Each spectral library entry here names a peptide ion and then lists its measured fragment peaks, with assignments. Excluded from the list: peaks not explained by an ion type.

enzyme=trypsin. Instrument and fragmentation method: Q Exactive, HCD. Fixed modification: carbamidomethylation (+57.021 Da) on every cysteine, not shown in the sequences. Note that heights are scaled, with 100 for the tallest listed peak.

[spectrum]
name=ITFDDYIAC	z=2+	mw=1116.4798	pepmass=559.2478
mass/charge       Abund  Annotation
   120.0807          33  F immonium
   133.0428          26 C(cam) immonium
   136.0754          28  Y immonium
   179.0481         100          y1
   187.1437           7          a2
   197.1281           5      b2-H2O
   215.1385           8          b2
   250.0849          37          y2
   378.1286          11    int. FDD
   394.1238           5    int. DDY
   479.1759           5   int. TFDD
   737.3121           5      b6-H2O
   755.3241           5          b6
Estimated confidence: confident